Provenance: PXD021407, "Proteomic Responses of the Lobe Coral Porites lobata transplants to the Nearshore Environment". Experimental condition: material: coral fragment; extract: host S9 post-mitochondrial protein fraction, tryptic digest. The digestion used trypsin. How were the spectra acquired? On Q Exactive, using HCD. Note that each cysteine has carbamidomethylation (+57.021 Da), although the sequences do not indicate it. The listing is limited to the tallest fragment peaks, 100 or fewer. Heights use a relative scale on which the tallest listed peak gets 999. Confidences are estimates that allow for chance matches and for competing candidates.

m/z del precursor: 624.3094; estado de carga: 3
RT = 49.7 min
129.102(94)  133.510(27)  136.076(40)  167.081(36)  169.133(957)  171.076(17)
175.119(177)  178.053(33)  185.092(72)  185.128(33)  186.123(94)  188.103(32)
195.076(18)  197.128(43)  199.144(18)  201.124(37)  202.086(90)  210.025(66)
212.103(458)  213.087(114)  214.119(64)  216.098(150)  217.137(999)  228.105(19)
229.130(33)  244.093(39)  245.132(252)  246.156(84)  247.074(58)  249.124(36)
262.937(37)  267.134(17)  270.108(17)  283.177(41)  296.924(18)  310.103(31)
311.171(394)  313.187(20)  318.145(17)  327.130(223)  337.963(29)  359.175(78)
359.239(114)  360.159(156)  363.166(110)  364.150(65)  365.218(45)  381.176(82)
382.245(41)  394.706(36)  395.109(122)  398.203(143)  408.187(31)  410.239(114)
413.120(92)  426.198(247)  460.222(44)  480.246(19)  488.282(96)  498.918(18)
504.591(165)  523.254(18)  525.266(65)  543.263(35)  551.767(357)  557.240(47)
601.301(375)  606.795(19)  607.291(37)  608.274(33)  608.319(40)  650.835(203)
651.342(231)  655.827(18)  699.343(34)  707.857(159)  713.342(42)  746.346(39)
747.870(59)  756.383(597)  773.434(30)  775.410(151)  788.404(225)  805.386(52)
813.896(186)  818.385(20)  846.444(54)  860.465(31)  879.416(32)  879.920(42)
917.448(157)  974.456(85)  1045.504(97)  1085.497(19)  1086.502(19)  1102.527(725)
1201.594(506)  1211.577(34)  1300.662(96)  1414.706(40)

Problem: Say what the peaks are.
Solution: y1 +R (175.119), y2 +A (246.156), y3 +I (359.239), y4 +E (488.282), y5 +Y (651.342), y6 +H (788.404), y6 2+ (394.706), y7 +E (917.448), y8 +Q (1045.504), y8 2+ (523.254), y9 +G (1102.527), y9 2+ (551.767), y10 +V (1201.594), y10 2+ (601.301), y11 +V (1300.662), y11 2+ (650.835), y12 +N (1414.706), y12 2+ (707.857), y13 2+ +P (756.383), y13 3+ (504.591), y14 2+ +D (813.896), y15 2+ +M (879.416), b2 +IM (245.132), b3 +D (360.159), y2-NH3 (229.130), y9-NH3 (1085.497), y12-NH3 2+ (699.343), y13-NH3 2+ (747.870), y14-NH3 2+ (805.386), a2 (217.137), int(DP-CO) (185.092), int(IA) (185.128), int(NV-CO) (186.123), int(VV) (199.144), int(PN) (212.103), int(DP) (213.087), int(NV) (214.119), int(MD) (247.074), int(PNV) (311.171), int(NVV) (313.187), int(DPN) (327.130), int(PNVV) (410.239), int(DPNV) (426.198), imm(Y) (136.076), y15 2+ M+1 (879.920), y9-NH3 M+1 (1086.502)

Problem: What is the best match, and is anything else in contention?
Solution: {"IMDPNVVGQEHYEIAR": "99%"}